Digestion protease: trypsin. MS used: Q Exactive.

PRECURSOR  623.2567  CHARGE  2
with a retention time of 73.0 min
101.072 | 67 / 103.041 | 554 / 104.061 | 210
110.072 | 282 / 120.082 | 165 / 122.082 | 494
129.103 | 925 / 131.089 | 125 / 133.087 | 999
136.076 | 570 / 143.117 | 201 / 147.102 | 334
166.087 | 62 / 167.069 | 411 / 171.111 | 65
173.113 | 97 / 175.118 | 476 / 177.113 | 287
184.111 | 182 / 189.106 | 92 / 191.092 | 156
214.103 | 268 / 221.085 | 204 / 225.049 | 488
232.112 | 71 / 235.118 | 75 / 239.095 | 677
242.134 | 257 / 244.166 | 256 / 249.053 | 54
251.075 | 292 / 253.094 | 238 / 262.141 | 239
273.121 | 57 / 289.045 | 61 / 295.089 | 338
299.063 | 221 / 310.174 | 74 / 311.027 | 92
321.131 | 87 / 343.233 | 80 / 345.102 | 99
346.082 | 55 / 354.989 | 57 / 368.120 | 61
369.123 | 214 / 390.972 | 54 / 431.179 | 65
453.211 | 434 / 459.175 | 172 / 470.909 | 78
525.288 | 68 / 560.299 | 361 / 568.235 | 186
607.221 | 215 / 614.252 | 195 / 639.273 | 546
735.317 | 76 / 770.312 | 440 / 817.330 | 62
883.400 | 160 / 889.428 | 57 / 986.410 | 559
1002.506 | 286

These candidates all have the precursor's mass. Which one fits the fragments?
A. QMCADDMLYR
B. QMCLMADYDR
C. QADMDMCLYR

It is B, QMCLMADYDR.

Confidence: firm, 99%
Fragment assignments: 136.076 immonium Y | 986.410 y8 | 639.273 y5 | 175.118 y1 | 770.312 y6 | 453.211 y3 | 614.252 precursor-H2O^2 | 568.235 y4 | 459.175 b4-NH3 | 883.400 y7 | 345.102 b3-H2O | 232.112 a2 | 101.072 a1 | 273.121 y2-NH3 | 346.082 b3-NH3